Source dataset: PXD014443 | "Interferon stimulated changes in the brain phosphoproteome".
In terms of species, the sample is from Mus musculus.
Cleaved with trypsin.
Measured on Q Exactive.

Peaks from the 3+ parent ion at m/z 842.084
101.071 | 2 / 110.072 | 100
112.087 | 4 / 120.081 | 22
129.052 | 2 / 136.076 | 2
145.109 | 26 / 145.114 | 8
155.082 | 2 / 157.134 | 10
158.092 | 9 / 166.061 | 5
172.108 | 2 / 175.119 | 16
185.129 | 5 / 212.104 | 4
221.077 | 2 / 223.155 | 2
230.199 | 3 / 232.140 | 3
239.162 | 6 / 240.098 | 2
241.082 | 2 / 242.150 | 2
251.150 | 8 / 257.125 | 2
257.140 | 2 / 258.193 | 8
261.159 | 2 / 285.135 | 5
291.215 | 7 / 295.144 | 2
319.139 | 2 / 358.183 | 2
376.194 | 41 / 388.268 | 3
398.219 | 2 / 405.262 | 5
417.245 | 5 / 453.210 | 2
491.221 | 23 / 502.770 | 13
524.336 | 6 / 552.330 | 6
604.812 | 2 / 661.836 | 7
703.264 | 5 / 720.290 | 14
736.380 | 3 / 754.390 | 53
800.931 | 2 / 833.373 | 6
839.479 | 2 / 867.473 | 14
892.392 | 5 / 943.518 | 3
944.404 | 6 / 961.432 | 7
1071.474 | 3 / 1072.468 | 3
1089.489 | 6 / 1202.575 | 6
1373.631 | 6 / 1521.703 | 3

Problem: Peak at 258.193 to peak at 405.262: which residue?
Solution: Delta = 147.069; match: phenylalanine (F) (residue mass 147.068).

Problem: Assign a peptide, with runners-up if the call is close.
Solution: (+144.10)-IFFSDIHFGNIQQINDDGSGR
Match probability: 99%

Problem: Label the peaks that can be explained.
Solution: [(175.119, "y1"), (232.140, "y2"), (376.194, "y4"), (491.221, "y5"), (720.290, "y7"), (833.373, "y8"), (961.432, "y9"), (1089.489, "y10"), (1202.575, "y11"), (1373.631, "y13"), (258.193, "b1"), (405.262, "b2"), (552.330, "b3"), (754.390, "b5"), (867.473, "b6"), (502.770, "b7 2+"), (604.812, "b9 2+"), (661.836, "b10 2+"), (158.092, "y1-NH3"), (358.183, "y4-H2O"), (703.264, "y7-NH3"), (944.404, "y9-NH3"), (1071.474, "y10-H2O"), (1072.468, "y10-NH3"), (736.380, "b5-H2O"), (230.199, "a1"), (524.336, "a3"), (839.479, "a6"), (223.155, "internal-IH-CO"), (242.150, "internal-IQ"), (251.150, "internal-IH"), (257.125, "internal-QQ"), (257.140, "internal-HF-CO"), (285.135, "internal-HF"), (295.144, "internal-FF"), (319.139, "internal-FGN"), (398.219, "internal-IHF"), (453.210, "internal-SDIH"), (101.071, "imm(Q)"), (110.072, "imm(H)"), (112.087, "imm(R-NH3)"), (120.081, "imm(F)"), (145.109, "tag ion")]

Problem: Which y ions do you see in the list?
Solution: y1, y2, y4, y5, y7, y8, y9, y10, y11 and y13.

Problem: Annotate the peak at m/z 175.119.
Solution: You are looking at y1 at m/z 175.119, which corresponds to the last residue (R), charge 1+.